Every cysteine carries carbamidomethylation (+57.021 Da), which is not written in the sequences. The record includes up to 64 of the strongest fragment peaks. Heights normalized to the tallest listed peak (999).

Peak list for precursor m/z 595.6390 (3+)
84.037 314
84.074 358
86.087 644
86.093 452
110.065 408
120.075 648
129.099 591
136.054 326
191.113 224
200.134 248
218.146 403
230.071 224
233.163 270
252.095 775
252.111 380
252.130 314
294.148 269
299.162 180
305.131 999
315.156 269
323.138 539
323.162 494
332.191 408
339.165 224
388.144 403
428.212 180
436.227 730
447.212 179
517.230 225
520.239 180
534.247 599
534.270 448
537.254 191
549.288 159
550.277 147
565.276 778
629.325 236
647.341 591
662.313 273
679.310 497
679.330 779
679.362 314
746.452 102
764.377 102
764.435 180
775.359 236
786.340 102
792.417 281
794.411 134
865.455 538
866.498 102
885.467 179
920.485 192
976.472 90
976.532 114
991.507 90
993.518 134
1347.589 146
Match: HNALENLQAFISDNAK [0.99]
Chemical formula: C77H121N23O26
Theoretical neutral mass: 1783.8853 Da
Error: +5.5 ppm
Matched intensity: 48%
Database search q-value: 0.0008
Taxon: Helicobacter pylori
Identified fragments: 305.131 b3-H2O; 565.276 b5; 436.227 b4; 534.247 y5; 647.341 y6; 323.138 b3; 865.455 y8; 679.310 b6; 332.191 y3; 218.146 y2; 388.144 internal-SDNA; 252.111 b2; 792.417 b7; 662.313 b6-NH3; 315.156 y3-NH3; 629.325 y6-H2O; 775.359 b7-NH3; 517.230 y5-NH3; 920.485 b8; 428.212 internal-NALE; 447.212 y4; 794.411 y7; 993.518 y9; 976.472 y9-NH3; 991.507 b9

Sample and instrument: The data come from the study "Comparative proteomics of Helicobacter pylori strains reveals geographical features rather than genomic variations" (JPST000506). Sample conditions: organism: Helicobacter pylori. The enzyme used for digestion was trypsin.